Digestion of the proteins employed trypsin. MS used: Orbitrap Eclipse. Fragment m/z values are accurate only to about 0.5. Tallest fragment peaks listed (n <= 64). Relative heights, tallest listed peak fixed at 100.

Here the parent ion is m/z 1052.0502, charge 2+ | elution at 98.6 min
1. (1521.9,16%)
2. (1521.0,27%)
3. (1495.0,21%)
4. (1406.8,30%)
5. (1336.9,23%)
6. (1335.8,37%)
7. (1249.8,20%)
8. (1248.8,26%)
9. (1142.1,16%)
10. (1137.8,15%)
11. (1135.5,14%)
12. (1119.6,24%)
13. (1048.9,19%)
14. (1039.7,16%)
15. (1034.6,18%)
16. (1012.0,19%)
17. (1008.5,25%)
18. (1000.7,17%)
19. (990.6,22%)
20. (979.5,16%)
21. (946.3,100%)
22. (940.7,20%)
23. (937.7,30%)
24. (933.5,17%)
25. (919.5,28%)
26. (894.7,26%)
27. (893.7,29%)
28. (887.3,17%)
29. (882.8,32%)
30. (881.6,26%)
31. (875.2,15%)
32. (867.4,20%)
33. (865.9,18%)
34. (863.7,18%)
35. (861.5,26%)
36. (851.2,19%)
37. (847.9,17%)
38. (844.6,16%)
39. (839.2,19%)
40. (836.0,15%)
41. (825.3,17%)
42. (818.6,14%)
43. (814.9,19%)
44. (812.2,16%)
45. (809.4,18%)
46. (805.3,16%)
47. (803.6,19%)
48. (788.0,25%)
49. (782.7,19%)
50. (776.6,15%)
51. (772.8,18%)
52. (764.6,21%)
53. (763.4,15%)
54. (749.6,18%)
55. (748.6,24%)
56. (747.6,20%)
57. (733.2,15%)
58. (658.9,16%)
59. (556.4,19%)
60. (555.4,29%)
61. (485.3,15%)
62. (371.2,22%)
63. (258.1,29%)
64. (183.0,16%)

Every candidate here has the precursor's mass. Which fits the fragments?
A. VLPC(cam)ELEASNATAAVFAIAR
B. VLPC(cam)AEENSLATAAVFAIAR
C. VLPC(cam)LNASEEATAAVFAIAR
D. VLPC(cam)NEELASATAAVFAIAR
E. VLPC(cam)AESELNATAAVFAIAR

Choice C, VLPC(cam)LNASEEATAAVFAIAR.

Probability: 99%
Peak labels:
555.4 → a5
747.6 → y7
818.6 → y8
919.5 → y9
946.3 → y18^2
990.6 → y10
1119.6 → y11
1248.8 → y12
1249.8 → y12 13C
1335.8 → y13
1336.9 → y13 13C
1406.8 → y14
1521.0 → y15
1521.9 → y15 13C